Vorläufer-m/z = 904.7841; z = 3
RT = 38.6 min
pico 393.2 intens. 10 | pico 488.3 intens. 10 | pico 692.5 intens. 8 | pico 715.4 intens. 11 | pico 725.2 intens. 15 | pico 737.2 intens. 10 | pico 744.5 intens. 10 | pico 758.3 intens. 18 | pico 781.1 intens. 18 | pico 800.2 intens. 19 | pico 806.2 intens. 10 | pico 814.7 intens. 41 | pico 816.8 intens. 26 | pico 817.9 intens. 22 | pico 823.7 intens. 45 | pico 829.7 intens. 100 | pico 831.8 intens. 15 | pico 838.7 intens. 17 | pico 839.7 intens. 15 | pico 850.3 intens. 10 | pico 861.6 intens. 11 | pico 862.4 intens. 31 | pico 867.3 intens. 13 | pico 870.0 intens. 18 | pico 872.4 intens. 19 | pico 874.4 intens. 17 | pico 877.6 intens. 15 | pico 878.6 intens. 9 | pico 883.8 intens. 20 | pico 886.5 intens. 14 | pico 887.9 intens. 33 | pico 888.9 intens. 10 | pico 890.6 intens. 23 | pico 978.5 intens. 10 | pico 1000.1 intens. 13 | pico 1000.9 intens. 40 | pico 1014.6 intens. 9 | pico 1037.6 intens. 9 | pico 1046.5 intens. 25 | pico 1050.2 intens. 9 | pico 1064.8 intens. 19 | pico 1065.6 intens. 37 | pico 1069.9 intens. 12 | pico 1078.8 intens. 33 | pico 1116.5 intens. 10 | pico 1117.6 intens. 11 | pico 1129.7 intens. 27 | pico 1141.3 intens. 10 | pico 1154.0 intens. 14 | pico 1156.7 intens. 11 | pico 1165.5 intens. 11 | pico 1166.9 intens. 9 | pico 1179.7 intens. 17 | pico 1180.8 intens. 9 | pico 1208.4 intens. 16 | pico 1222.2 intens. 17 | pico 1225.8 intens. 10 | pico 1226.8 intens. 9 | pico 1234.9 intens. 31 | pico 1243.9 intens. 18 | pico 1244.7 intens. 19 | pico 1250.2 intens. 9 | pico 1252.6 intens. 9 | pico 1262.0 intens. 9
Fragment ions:
y9: 1037.6
y17^2: 1000.9
y18^2: 1050.2
y19^2: 1078.8
y21^2: 1179.7
y22^2: 1208.4
y23^2: 1243.9
y24^3: 867.3
b15^2: 781.1
b16^2: 838.7
b17^2: 887.9
y23^3 or b16-H2O^2: 829.7
Best match: LLAGTTGVHPYEALVDVYEPGMTLK and a calcium ion in place of two protons (+37.947 Da), position not fixed by the fragments
Estimated confidence: 90%
Other possibilities: n/a
Source protein: carboxypeptidase Taq (Tb11.02.0100, Q386R0)

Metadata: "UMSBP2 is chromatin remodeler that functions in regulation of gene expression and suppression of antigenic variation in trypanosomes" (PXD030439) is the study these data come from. The biological source of the sample is Trypanosoma brucei. Sample conditions: material: cell lysate; treatment: affinity pull-down with TbUMSBP2 bait; extract: high-salt eluate, SDS-PAGE gel band, tryptic digest. Proteins were digested with trypsin. For these measurements the instrument was LTQ Orbitrap and fragmentation was done by CID. The fragment scans are low resolution (about ±0.5 m/z).